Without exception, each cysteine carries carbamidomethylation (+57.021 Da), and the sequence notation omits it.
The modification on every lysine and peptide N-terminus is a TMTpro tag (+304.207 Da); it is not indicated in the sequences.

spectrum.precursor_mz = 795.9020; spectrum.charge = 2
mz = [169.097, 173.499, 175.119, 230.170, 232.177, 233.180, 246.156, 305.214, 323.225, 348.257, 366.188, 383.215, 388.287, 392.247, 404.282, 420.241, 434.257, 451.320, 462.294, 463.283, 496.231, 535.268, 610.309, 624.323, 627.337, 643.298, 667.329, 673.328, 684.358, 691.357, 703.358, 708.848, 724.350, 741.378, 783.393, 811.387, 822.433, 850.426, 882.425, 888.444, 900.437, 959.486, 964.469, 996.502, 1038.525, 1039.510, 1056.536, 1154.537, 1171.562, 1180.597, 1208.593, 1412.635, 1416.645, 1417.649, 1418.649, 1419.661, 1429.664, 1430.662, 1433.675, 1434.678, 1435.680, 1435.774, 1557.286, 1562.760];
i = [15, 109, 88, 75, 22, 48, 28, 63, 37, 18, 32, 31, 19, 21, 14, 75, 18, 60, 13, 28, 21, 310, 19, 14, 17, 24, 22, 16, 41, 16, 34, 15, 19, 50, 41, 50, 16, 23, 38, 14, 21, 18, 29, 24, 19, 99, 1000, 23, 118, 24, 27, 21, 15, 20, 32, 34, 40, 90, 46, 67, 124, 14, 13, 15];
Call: DDPAFGGPFHAR
Match confidence: very strong, 99%
Modified residues: only the fixed ones
Molecular formula: C66[13C]7H104N18[15N]2O20
Share of listed intensity explained: 64%
Bonds covered: 10 of 11
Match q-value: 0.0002
Order not shown by the fragments: P8-F9
Explained peaks:
m/z 169.097: int. PA
m/z 175.119: y1
m/z 246.156: y2
m/z 305.214: intact tag
m/z 366.188: y3-NH3
m/z 383.215: y3
m/z 392.247: a1
m/z 420.241: b1
m/z 535.268: b2
m/z 610.309: y5-NH3
m/z 627.337: y5
m/z 667.329: y6-NH3
m/z 673.328: b10++
m/z 684.358: y6
m/z 703.358: b4
m/z 708.848: b11++
m/z 724.350: y7-NH3
m/z 741.378: y7
m/z 822.433: a5
m/z 850.426: b5
m/z 888.444: y8
m/z 959.486: y9
m/z 964.469: b7
m/z 1039.510: y10-NH3
m/z 1056.536: y10
m/z 1154.537: y11-NH3
m/z 1171.562: y11
m/z 1180.597: a9
m/z 1208.593: b9

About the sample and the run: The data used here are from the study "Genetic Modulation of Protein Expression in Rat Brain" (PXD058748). This one is from Rattus norvegicus. Sample conditions: material: whole brain. Proteins were digested with trypsin. MS instrument: Orbitrap Fusion | fragmentation: HCD.